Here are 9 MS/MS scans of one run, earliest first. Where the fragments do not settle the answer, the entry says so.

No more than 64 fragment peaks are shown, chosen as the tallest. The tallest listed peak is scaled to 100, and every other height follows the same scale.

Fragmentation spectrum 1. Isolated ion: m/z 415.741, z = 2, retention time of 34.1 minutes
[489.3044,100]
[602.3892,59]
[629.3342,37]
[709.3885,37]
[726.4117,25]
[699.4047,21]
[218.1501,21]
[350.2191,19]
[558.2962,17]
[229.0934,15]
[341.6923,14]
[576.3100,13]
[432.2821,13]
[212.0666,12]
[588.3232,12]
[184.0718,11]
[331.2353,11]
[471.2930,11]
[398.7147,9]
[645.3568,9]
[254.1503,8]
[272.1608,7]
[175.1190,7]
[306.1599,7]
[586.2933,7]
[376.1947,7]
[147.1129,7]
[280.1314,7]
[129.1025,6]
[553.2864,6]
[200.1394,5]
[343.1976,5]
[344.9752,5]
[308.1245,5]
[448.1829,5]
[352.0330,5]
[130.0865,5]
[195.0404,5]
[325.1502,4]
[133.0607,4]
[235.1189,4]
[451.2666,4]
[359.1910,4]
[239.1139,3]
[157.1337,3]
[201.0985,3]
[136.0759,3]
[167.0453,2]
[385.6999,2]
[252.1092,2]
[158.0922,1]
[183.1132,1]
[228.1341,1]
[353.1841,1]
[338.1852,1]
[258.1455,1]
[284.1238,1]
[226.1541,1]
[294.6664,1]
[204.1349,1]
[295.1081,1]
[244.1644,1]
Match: NNLGTIAK, probability 99%
Modified residues: none
Cleavage: one end was not made by the enzyme
Order taken from the database: none
Assigned peaks: y1-H2O = 129.1025, y1-NH3 = 130.0865, y1 = 147.1129, y2-H2O = 200.1394, a2 = 201.0985, b2-NH3 = 212.0666, y2 = 218.1501, internal NL = 228.1341, b2 = 229.0934, internal LGT-H2O = 254.1503, internal LGT = 272.1608, b3-NH3 = 325.1502, y3 = 331.2353, internal GTIA = 343.1976, y4 = 432.2821, y5-H2O = 471.2930, y5 = 489.3044, y6 = 602.3892, y7-NH3 = 699.4047

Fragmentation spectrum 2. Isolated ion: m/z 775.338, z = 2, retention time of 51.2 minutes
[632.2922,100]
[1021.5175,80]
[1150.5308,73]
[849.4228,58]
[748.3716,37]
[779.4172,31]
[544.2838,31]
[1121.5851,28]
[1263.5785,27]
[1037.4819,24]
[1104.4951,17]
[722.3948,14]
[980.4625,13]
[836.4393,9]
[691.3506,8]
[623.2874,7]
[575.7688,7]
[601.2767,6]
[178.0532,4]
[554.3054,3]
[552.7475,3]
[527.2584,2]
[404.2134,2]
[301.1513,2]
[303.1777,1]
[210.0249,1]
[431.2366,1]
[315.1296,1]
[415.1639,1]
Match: GDGGP[Oxidation]P[Oxidation]GMTGFP[Oxidation]GAAGR, probability 90%
Modified residues: oxidation on P5, oxidation on P6 and oxidation on P12
Order taken from the database: G1-G4, G13-A14, A15-R17
Assigned peaks: y3 = 303.1777, internal P[Oxidation]P[Oxidation]GM = 415.1639, y5 = 431.2366, y6-NH3 = 527.2584, y6 = 544.2838, y12++ = 575.7688, y13-H2O++ = 623.2874, y13++ = 632.2922, y7 = 691.3506, y8 = 748.3716, y9 = 849.4228, y10 = 980.4625, y11 = 1037.4819, y12 = 1150.5308, y13 = 1263.5785

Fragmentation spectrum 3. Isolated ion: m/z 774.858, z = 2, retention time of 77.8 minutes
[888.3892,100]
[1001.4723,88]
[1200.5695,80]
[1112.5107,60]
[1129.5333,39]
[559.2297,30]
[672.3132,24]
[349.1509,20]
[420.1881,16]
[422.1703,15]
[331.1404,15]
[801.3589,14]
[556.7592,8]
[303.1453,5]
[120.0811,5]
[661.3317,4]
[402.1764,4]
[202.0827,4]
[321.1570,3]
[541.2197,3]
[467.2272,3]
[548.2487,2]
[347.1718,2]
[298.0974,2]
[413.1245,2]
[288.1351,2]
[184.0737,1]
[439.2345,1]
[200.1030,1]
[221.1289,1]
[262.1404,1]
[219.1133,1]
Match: [Carbamyl]-GTFAQLSELHC[Carbamidomethyl]DK, probability 80%
Assigned peaks: imm F = 120.0811, b2-H2O = 184.0737, internal AQ = 200.1030, b2 = 202.0827, internal FA = 219.1133, y2 = 262.1404, internal HC[Carbamidomethyl] = 298.0974, a3 = 321.1570, b3-H2O = 331.1404, internal FAQ = 347.1718, b3 = 349.1509, b4-H2O = 402.1764, internal HC[Carbamidomethyl]D = 413.1245, b4 = 420.1881, y3 = 422.1703, internal SELH = 467.2272, y4-H2O = 541.2197, b5 = 548.2487, y9-NH3++ = 556.7592, y4 = 559.2297, b6 = 661.3317, y5 = 672.3132, y6 = 801.3589, y7 = 888.3892, y8 = 1001.4723, y9-NH3 = 1112.5107, y9 = 1129.5333, y10 = 1200.5695

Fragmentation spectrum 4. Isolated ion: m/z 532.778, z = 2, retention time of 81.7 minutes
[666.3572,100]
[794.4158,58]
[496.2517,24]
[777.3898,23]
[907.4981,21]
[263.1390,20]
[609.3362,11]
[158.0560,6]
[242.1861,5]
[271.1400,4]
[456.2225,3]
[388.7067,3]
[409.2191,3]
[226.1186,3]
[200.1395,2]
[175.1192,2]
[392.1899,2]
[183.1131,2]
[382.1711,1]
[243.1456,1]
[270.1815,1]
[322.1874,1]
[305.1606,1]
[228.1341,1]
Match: [Carbamyl]-NLQGISSFR, probability 90%
Modified residues: carbamylation on the N-terminus
Order taken from the database: none
Assigned peaks: b1 = 158.0560, y1 = 175.1192, a2 = 243.1456, b2 = 271.1400, y2-NH3 = 305.1606, y2 = 322.1874, b3-NH3 = 382.1711, y7-H2O++ = 388.7067, y3-NH3 = 392.1899, y3 = 409.2191, b4 = 456.2225, y4 = 496.2517, y5 = 609.3362, y6 = 666.3572, y7-NH3 = 777.3898, y7 = 794.4158, y8 = 907.4981

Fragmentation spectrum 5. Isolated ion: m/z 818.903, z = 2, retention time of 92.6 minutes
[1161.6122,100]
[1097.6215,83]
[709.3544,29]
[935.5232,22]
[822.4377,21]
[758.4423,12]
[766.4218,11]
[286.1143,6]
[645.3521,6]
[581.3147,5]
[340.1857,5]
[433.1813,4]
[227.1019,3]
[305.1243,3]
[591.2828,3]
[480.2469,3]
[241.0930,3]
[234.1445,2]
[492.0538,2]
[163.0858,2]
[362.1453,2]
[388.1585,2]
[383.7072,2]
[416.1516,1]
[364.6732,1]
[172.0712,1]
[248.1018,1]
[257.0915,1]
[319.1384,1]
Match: [Carbamyl]-FGGGNPELLTQM[Oxidation]VSK, probability 85%
Modified residues: carbamylation on the N-terminus and oxidation on M12
Order taken from the database: F1-G2, P6-E7, T10-Q11, M12-V13, S14-K15
Assigned peaks: a1 = 163.0858, internal GN = 172.0712, internal PE = 227.1019, y2 = 234.1445, b2 = 248.1018, internal GGGN = 286.1143, b3 = 305.1243, internal PEL = 340.1857, b4 = 362.1453, y4 = 480.2469, y10++ = 581.3147, y5-NH3 = 591.2828, y6-CH4SO = 645.3521, y6 = 709.3544, y7-CH4SO = 758.4423, y7 = 822.4377, y8 = 935.5232, y10-CH4SO = 1097.6215, y10 = 1161.6122

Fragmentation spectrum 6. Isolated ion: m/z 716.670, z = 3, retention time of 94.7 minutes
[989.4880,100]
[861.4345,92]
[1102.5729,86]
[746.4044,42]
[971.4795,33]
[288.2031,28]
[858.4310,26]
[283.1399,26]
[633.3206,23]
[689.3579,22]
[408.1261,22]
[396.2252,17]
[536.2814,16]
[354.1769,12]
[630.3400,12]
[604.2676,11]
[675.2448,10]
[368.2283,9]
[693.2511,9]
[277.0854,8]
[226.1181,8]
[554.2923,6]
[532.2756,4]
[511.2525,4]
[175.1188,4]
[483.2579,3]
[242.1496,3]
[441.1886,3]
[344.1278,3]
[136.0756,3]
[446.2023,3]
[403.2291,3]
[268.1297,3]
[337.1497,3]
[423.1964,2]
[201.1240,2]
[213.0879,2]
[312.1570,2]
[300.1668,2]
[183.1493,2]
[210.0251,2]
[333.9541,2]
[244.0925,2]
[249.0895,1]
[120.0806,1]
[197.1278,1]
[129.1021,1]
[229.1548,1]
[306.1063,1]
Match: M[Oxidation]EMPSTPQQLQN[Deamidated]LTEDIR, probability 95%
Modified residues: oxidation on M1 and deamidation on N12
Order taken from the database: M1-E2, P4-Q9
Assigned peaks: y1 = 175.1188, b2-CH4SO = 213.0879, internal PQ = 226.1181, internal QL = 242.1496, internal QN[Deamidated] = 244.0925, a2 = 249.0895, b2 = 277.0854, y2 = 288.2031, b3-CH4SO = 344.1278, internal PQQ = 354.1769, y3 = 403.2291, b3 = 408.1261, internal PSTPQ = 511.2525, y4 = 532.2756, y5 = 633.3206, b6-H2O = 675.2448, y6 = 746.4044, y7 = 861.4345, y8-H2O = 971.4795, y8 = 989.4880, y9 = 1102.5729

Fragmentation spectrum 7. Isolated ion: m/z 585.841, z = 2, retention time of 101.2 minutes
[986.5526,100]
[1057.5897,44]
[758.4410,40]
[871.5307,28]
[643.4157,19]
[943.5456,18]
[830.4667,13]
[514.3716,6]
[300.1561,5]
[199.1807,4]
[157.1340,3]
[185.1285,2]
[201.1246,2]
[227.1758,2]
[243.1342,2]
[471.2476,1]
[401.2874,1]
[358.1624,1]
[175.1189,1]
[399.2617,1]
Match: LADLDELLIR, probability 99%
Modified residues: none
Cleavage: one end was not made by the enzyme
Order taken from the database: none
Assigned peaks: a2 = 157.1340, y1 = 175.1189, b2 = 185.1285, internal LL-CO = 199.1807, internal LL = 227.1758, internal EL = 243.1342, b3 = 300.1561, internal LDE = 358.1624, y3 = 401.2874, internal LDEL = 471.2476, y4 = 514.3716, y5 = 643.4157, y6 = 758.4410, y7 = 871.5307, y8 = 986.5526, y9 = 1057.5897

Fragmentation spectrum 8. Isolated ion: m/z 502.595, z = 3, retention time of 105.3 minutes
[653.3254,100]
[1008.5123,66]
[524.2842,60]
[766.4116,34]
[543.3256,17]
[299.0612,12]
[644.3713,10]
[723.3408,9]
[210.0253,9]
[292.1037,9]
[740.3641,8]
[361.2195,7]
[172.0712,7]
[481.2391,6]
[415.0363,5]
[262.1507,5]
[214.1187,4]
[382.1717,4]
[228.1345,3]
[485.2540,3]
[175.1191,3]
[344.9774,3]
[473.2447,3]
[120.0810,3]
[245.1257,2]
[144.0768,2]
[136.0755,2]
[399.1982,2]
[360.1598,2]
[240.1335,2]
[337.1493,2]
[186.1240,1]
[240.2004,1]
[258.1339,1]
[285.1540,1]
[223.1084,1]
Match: [Carbamyl]-QINVGNALEYVSR, probability 80%
Assigned peaks: imm Y = 136.0755, a1 = 144.0768, b1 = 172.0712, y1 = 175.1191, internal NV-CO = 186.1240, internal NV = 214.1187, internal IN = 228.1345, y2-NH3 = 245.1257, y2 = 262.1507, b2 = 285.1540, y3 = 361.2195, b3-NH3 = 382.1717, b3 = 399.1982, b4-NH3 = 481.2391, y4 = 524.2842, y5 = 653.3254, b7-NH3 = 723.3408, b7 = 740.3641, y6 = 766.4116, y9 = 1008.5123

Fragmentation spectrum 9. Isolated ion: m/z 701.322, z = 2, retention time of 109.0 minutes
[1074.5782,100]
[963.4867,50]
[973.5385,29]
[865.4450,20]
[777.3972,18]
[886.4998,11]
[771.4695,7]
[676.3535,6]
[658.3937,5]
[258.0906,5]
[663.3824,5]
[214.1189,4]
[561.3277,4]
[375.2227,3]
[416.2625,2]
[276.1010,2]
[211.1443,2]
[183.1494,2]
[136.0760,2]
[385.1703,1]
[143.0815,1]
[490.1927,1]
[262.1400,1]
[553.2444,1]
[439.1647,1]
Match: [Carbamyl]-TMYWTDSVLDK, probability 90%
Modified residues: carbamylation on the N-terminus
Order taken from the database: T1-M2, S7-V8, D10-K11
Assigned peaks: imm Y = 136.0760, b2-H2O = 258.0906, y2 = 262.1400, b2 = 276.1010, y3 = 375.2227, b3 = 439.1647, internal WTDS = 490.1927, y5 = 561.3277, y6 = 676.3535, y7 = 777.3972, y8 = 963.4867

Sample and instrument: The sample was taken from Homo sapiens. Sample details: clinical group: ovarian cancer metastasis; extract: ECM enrichment, urea solubilization, trypsin digest. Proteins were cut into peptides with trypsin. Data were collected on Q Exactive.